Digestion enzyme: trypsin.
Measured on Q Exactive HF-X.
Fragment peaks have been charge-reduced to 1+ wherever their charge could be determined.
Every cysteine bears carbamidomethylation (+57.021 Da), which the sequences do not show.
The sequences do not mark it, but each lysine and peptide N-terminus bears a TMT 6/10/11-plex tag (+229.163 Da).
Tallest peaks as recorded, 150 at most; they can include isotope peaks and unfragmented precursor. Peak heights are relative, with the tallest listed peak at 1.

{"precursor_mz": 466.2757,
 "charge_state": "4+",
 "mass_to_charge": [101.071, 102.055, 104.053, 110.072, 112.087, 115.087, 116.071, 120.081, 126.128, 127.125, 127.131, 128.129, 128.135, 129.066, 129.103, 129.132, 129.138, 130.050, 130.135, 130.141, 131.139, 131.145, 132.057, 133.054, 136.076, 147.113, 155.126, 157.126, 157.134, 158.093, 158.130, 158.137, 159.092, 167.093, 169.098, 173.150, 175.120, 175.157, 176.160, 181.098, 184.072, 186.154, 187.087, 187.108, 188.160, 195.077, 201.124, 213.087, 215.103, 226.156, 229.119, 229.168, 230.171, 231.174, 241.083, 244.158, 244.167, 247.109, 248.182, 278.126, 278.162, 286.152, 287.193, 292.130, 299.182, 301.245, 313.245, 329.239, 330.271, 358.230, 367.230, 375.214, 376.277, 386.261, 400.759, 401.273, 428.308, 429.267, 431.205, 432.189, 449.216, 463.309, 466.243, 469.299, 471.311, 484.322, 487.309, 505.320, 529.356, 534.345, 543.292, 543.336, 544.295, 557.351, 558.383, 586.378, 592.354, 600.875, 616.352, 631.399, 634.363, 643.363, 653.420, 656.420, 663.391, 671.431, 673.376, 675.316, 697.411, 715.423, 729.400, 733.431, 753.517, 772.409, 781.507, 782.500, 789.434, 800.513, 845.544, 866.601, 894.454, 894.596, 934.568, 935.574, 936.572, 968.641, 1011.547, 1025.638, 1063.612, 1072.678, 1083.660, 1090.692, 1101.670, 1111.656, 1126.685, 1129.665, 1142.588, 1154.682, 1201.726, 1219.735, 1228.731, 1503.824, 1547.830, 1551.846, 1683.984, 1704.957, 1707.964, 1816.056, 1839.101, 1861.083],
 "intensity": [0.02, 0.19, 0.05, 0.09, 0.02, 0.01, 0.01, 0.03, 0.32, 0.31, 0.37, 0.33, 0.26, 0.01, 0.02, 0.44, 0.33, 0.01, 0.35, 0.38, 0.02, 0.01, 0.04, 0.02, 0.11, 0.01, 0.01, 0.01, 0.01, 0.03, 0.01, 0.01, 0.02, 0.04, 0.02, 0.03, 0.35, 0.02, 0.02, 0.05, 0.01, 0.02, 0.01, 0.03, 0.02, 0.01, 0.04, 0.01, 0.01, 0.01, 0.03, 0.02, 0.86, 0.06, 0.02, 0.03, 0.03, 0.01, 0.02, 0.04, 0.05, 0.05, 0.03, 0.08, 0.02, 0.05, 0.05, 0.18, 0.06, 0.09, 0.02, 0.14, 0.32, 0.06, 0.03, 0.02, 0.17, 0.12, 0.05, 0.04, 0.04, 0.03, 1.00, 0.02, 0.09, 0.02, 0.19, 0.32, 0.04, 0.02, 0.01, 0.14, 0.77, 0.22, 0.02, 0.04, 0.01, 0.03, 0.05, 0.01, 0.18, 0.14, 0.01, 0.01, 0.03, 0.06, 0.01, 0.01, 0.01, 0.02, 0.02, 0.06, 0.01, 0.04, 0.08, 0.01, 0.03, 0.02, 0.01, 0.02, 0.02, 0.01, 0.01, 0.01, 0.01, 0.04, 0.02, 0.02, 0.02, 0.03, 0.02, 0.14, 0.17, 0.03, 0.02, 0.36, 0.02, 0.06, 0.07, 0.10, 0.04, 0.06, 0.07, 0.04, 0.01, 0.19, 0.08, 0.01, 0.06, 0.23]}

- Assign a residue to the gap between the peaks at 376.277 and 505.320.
  Peak-to-peak difference 129.043; matches glutamate (E), residue mass 129.043.

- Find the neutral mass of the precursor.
  By the relation M = (m/z − 1.00728) × 4, M is 1861.074 Da.

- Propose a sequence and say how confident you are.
  GAADVEKVEEK (0.99)

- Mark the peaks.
  Imm-E at 102.055, reporter ion at 126.128, reporter ion at 127.125, reporter ion at 127.131, reporter ion at 128.129, reporter ion at 128.135, reporter ion at 129.132, reporter ion at 129.138, reporter ion at 130.135, reporter ion at 130.141, reporter ion at 131.139, reporter ion at 131.145, cleaved tag at 230.171, cleaved tag 13C at 231.174, y(2)-H2O(2+) at 244.158, b(1) at 287.193, b(2) at 358.230, y(1) at 376.277, a(3) at 401.273, b(3) at 429.267, y(2)-H2O at 487.309, y(2) at 505.320, b(4) at 544.295, int. VEK at 586.378, y(3)-H2O at 616.352, y(3) at 634.363, b(5) at 643.363, y(4)-H2O at 715.423, y(4) at 733.431, b(6) at 772.409, y(5)-H2O at 1072.678, y(5) at 1090.692, a(7) at 1101.670, b(7)-H2O at 1111.656, b(7) at 1129.665, y(6)-H2O at 1201.726, y(6) at 1219.735, b(8) at 1228.731